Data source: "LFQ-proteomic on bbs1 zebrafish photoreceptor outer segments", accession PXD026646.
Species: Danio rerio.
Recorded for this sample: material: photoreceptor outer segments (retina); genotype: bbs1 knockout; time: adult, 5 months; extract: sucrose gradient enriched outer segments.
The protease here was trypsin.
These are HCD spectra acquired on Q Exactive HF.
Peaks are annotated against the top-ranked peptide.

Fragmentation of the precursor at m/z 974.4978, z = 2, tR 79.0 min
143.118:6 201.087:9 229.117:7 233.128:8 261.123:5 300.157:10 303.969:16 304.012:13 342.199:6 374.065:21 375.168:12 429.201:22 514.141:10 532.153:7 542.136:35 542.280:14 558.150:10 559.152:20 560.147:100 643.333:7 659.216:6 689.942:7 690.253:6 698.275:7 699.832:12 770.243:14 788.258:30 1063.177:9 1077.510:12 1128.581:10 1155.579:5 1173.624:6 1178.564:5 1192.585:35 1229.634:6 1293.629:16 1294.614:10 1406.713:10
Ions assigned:
1192.585 → y10
1293.629 → y11
1406.713 → y12
201.087 → b2
300.157 → b3
429.201 → b4
542.280 → b5
1077.510 → y9-H2O
1128.581 → y10-CH4SO
1229.634 → y11-CH4SO
Peptide: AEVEILTPVTFHGM[Oxidation]YKP
Probability: 0.90
Mods: oxidation on M14
Matched intensity: 26%
Protein: Retinoid isomerohydrolase (rpe65a, Q6PBW5)
Protein's organism: Danio rerio